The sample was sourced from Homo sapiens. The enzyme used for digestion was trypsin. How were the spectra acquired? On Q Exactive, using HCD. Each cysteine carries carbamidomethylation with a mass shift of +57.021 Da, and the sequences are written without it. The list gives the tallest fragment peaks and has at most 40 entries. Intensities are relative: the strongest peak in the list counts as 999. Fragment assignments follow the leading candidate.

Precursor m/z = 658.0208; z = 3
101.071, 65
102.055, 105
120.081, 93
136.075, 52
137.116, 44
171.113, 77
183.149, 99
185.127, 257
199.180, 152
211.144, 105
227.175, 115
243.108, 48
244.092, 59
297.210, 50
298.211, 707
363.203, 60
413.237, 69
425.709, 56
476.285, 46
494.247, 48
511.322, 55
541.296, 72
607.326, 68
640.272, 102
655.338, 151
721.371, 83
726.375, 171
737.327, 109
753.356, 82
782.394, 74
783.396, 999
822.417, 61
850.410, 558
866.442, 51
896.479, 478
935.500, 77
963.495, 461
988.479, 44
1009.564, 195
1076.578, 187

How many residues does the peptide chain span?
18 amino acid residues.

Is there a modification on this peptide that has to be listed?
Yes - a heavy SILAC label on R18.

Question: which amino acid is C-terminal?
Arginine, written R.

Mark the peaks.
185.13: y1 +R(+10), 298.21: y2 +I, 413.24: y3 +D, 541.30: y4 +Q, 655.34: y5 +N, 726.38: y6 +A, 783.40: y7 +G, 896.48: y8 +L, 1009.56: y9 +I, 211.14: b2 +IP, 476.29: b5 +PPA, 607.33: b6 +M, 721.37: b7 +N, 850.41: b8 +E, 963.50: b9 +I, 1076.58: b10 +I, 183.15: a2, 822.42: a8, 935.50: a9, 171.11: LG internal, 199.18: II-CO internal, 227.18: II internal, 243.11: NQ internal, 244.09: NE internal, 363.20: PPPA internal, 640.27: PPAMNE internal, 101.07: immonium Q, 102.06: immonium E

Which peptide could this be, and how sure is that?
IPPPAMNEIILGANQDIR(+10)
P(correct): 99%

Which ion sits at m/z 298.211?
m/z: 298.211 | Ion: y2 | Description: the last 2 residues (IR), charge 1+

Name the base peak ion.
m/z 783.396, ion y7, the last 7 residues (GANQDIR), charge 1+.

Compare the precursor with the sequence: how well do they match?
Theoretical m/z = 658.0235, thus error = -4.1 ppm.